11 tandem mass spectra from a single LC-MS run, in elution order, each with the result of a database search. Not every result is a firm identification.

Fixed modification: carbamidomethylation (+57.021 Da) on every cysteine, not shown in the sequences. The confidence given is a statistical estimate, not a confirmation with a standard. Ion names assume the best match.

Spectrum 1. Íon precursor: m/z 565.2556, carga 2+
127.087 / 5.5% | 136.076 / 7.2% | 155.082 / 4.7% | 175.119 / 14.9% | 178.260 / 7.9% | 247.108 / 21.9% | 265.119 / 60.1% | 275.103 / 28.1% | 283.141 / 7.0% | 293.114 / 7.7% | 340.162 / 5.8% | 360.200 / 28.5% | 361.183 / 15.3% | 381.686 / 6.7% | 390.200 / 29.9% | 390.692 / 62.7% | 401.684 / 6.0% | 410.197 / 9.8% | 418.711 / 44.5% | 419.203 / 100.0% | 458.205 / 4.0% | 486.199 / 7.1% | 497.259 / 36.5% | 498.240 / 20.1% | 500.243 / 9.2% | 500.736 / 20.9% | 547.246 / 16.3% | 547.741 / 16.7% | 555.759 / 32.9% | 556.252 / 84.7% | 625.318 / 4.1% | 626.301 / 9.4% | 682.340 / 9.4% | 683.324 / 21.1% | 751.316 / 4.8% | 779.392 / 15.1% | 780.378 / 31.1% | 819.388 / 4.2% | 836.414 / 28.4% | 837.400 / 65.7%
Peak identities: -
Peptide: unassigned
Seems to contain ions of: EYGPGQHGQR, charge 2, m/z 564.76; its peaks: y1 175.12, b2 293.11, y3 360.20, y4 497.26, y5 625.32, y6 682.34, y7 779.39, y8 836.41

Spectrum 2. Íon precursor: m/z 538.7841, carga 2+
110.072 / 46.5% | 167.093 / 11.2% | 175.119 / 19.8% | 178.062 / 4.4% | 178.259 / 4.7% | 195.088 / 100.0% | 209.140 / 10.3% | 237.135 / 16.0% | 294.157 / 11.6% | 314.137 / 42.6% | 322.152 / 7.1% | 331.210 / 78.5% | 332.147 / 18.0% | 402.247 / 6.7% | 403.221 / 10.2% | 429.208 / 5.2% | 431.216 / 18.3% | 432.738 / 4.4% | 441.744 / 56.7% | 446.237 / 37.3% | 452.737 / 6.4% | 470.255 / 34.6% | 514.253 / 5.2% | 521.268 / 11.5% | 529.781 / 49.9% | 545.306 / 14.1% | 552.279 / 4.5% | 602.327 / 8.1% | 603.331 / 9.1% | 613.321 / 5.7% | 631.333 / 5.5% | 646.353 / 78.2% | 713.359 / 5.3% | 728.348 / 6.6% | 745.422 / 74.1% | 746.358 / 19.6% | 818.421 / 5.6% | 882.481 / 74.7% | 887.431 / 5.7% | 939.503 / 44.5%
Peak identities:
175.12: y1
646.35: y6
745.42: y7
882.48: y8
441.74: y8(2+)
939.50: y9
470.26: y9(2+)
195.09: b2
332.15: b3
431.22: b4
432.74: y8-H2O(2+)
314.14: b3-H2O
167.09: a2
403.22: a4
529.78: p-H2O(2+)
209.14: HV-CO internal
237.14: HV internal
294.16: GHV internal
110.07: immonium H
Peptide: HGHVLEAGTR
Estimated confidence: 0.45
Not ruled out: HGHLVEAGTR - 0.25; something else - 0.30
Two adjacent residues could be the other way round.

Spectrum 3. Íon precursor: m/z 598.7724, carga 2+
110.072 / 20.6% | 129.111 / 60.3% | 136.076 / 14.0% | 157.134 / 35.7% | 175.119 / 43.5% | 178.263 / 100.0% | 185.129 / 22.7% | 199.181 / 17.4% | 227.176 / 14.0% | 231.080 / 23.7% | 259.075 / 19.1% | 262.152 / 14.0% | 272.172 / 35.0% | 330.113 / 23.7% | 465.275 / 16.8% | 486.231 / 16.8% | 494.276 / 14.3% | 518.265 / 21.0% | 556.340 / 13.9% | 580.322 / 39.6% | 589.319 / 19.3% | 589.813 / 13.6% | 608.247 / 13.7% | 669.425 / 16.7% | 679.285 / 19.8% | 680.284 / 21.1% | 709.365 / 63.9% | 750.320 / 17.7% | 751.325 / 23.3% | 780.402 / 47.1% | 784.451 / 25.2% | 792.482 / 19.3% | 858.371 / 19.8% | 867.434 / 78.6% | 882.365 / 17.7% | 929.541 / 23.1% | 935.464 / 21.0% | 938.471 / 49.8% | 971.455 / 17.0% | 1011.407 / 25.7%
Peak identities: -
Peptide: no confident match

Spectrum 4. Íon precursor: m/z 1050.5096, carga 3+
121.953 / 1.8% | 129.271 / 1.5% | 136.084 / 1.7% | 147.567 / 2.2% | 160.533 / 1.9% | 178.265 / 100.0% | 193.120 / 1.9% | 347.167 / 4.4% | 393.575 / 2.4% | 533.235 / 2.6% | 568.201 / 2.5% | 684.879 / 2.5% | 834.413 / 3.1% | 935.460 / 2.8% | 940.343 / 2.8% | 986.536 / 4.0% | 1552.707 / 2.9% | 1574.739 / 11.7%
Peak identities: -
Peptide: no reliable match

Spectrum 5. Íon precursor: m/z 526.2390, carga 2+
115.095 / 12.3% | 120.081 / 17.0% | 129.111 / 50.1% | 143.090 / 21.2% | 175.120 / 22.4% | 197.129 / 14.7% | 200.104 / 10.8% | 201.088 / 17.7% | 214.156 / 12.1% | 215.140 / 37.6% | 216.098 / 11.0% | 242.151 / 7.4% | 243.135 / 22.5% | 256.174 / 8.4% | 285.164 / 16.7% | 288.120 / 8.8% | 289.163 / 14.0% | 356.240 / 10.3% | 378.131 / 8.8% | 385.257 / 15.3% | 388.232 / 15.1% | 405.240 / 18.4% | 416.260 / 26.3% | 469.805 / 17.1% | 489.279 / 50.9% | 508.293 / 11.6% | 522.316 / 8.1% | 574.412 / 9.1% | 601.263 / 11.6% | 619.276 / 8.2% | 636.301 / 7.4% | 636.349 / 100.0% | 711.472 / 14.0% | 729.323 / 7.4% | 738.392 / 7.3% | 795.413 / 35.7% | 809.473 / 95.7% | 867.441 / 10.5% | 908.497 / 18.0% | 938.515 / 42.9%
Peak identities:
242.15: b2
619.28: b5
200.10: y2-H2O
201.09: y2-NH3
288.12: y3-NH3
601.26: b5-H2O
729.32: b6-H2O
214.16: a2
120.08: immonium F
Peptide: QIFDDQSQA
Estimated confidence: 0.60
Not ruled out: something else - 0.40

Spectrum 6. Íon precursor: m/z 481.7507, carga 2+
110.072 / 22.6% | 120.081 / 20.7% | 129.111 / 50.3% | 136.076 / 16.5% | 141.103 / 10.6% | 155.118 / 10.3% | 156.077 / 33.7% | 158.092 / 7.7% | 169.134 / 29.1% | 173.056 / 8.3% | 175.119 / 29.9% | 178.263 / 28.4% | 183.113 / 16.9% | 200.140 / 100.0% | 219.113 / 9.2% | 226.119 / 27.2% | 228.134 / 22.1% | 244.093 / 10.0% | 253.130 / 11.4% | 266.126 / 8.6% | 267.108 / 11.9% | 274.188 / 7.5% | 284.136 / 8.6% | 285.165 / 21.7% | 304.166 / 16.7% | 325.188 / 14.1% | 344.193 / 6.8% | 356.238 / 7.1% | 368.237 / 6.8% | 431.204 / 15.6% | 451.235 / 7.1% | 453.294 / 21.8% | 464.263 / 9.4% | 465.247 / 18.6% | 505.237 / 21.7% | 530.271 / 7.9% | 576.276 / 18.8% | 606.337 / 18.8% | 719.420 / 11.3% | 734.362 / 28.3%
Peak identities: -
Peptide: unknown

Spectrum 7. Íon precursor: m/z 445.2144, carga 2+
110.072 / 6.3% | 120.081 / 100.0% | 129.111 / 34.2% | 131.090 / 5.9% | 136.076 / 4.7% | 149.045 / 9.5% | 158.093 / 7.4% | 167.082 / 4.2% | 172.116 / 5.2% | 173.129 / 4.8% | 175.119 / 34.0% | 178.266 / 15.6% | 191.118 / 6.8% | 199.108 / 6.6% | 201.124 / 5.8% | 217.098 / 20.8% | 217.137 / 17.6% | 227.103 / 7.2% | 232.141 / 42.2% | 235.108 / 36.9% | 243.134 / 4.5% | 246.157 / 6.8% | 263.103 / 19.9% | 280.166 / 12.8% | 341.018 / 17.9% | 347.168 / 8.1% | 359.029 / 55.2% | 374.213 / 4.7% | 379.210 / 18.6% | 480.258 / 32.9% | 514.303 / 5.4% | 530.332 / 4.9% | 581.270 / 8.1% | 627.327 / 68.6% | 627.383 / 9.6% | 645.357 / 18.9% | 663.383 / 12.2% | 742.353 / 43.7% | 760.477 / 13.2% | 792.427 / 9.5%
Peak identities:
175.12: y1
379.21: y3
480.26: y4
627.33: y5
742.35: y6
263.10: b2
158.09: y1-NH3
235.11: a2
120.08: immonium F
Peptide: FDFTGFR
Estimated confidence: 0.90

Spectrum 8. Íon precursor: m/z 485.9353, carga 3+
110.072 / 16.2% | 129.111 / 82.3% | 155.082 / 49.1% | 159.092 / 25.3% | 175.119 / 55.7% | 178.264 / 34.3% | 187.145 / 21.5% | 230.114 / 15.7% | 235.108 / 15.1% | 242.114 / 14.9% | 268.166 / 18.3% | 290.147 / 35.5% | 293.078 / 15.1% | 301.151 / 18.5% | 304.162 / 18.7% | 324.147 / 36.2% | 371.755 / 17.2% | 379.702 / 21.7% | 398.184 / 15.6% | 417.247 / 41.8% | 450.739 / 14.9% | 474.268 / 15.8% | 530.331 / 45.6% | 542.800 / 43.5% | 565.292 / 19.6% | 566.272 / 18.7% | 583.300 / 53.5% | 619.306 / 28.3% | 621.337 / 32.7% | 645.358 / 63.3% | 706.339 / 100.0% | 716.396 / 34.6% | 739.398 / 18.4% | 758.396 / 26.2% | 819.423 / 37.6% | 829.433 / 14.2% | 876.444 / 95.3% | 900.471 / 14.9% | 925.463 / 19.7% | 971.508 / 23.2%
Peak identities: -
Peptide: unidentified
Seems to contain ions of: ASTLIAAAHFIADR, charge 3, m/z 486.27; its peaks: y1 175.12, y2 290.15, y4 474.27, y5 621.34, y6 758.40, y7 829.43, y8 900.47, y9 971.51

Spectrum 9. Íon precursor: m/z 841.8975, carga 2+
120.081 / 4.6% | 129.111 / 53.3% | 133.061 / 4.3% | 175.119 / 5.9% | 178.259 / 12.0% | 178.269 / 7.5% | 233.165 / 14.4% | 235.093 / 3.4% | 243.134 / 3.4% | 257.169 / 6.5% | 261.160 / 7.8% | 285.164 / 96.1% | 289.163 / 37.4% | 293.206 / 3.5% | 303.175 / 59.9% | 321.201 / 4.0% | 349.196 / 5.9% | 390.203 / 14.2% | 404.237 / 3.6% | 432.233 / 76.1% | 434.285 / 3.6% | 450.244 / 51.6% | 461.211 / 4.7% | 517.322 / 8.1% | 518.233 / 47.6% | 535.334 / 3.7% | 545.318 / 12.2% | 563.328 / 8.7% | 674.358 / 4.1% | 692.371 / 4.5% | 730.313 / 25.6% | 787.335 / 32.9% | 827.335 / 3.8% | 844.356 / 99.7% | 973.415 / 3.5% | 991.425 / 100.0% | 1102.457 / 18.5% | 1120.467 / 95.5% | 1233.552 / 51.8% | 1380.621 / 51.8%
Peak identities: -
Peptide: no peptide assigned

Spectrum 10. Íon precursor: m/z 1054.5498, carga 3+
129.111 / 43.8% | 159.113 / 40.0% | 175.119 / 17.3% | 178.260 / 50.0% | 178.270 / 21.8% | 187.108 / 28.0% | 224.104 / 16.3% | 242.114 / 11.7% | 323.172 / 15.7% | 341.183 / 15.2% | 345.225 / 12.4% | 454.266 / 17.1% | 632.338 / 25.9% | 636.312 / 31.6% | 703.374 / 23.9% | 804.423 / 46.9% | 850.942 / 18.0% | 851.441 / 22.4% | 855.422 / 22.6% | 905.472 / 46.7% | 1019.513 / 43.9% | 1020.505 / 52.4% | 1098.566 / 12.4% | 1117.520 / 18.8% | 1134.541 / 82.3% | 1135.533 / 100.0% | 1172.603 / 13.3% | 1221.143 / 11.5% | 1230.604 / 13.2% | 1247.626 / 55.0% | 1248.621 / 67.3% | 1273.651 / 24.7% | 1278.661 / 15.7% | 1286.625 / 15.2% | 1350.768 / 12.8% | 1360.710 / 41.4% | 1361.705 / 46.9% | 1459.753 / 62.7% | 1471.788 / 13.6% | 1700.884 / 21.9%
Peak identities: -
Peptide: no confident match

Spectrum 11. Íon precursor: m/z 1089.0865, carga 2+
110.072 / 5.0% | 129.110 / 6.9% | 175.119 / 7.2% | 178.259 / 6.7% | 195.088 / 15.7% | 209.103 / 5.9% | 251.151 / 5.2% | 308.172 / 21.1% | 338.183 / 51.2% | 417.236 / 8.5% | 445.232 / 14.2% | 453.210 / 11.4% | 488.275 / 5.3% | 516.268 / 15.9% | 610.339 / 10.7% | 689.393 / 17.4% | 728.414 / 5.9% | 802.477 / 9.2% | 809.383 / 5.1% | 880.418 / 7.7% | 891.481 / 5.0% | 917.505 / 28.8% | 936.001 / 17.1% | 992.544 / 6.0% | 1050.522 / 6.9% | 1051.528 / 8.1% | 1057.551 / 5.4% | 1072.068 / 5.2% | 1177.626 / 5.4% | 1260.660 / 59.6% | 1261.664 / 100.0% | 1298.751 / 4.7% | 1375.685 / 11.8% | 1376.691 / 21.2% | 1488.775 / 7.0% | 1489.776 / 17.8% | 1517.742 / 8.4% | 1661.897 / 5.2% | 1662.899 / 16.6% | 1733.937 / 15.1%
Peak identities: -
Peptide: no confident match

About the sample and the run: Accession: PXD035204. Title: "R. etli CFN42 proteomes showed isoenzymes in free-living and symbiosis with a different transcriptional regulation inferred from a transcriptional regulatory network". Material from Rhizobium etli CFN 42 was analysed. The sample: strain: CFN42; material: free-living cells; setting: free-living culture; time: 6 h growth; medium: minimal medium with ammonium chloride and succinate. Digestion enzyme: trypsin. Instrument used: LTQ. Fragmentation used: HCD.